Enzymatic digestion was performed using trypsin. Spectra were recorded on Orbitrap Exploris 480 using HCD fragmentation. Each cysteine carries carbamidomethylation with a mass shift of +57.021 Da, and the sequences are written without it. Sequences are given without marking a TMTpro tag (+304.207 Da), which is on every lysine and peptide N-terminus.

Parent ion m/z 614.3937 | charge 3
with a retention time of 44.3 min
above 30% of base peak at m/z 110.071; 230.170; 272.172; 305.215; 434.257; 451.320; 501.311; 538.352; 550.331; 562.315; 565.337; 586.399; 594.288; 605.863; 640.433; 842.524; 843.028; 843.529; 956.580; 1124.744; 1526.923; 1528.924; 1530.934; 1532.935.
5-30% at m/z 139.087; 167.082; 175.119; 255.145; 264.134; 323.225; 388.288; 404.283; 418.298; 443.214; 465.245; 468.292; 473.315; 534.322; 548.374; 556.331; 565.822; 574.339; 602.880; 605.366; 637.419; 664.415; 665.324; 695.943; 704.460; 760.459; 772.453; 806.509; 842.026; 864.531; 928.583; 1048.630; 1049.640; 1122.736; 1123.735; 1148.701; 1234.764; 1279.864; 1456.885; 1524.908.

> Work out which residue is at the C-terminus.
It is lysine (K).

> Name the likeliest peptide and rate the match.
{"EQPLKVSK": 0.99}

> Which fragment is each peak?
y1 451.32, y2 538.35, y3 637.42, y6 1279.86, y6++ 640.43, y7++ 704.46, b1 434.26, b2 562.32, b4 772.45, b5++ 602.88, a2 534.32, intact tag 305.22

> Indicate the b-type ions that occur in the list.
b1, b2, b4 and b5.

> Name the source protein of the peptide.
Alpha-1-antiproteinase (SERPINA1, P34955, Bos taurus), residues 346 to 353.

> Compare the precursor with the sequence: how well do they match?
Referenced to the computed m/z of 614.3941, the error is -0.6 ppm.

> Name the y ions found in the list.
y1, y2, y3, y6 and y7.